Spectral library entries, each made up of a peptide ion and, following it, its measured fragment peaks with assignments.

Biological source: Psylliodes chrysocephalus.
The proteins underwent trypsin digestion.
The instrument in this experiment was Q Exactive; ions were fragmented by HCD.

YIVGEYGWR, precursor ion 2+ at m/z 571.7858
86.097; 34 (Imm-L/I)
120.081; 10
129.102; 7
136.076; 58 (Imm-Y)
143.118; 6
147.113; 8
154.050; 5
169.134; 19
171.076; 8
175.119; 8 (y1)
185.165; 9 (IV-CO internal)
189.087; 32
197.128; 9
213.087; 5
213.160; 5 (IV internal)
215.139; 8
217.082; 25
235.108; 5
249.160; 100 (a2)
258.145; 6
274.103; 25
275.172; 6
277.154; 35 (b2)
317.146; 6
345.140; 13
388.255; 9
418.219; 5 (y3)
474.223; 13
501.339; 10
581.283; 13 (y4)
600.407; 11
611.329; 6
699.476; 18
735.362; 6
767.347; 41 (y6)
798.547; 12
850.390; 5
866.416; 71 (y7)
926.602; 16
947.440; 18
Est. probability: 0.99

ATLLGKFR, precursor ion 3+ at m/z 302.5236
70.066; 21
72.081; 88
74.061; 7 (Imm-T)
84.081; 10 (Imm-K-NH3)
86.097; 100 (Imm-L/I)
100.076; 11
120.081; 41 (Imm-F)
127.087; 8
129.102; 26
130.087; 12
145.097; 18 (a2)
147.113; 55
171.149; 72
173.093; 7 (b2)
175.119; 15 (y1)
185.165; 11
187.144; 64
197.128; 9
199.145; 16
199.181; 22
215.139; 21
217.136; 11
233.165; 26
244.166; 12
245.130; 7
247.144; 13
254.154; 8 (y4++)
260.197; 18
261.160; 7
310.697; 34 (y5++)
322.187; 8 (y2)
367.239; 18 (y6++)
395.202; 7
407.265; 48
417.762; 14 (y7++)
490.283; 14
492.307; 7
506.333; 35
507.303; 49 (y4)
620.388; 30 (y5)
Est. probability: 0.99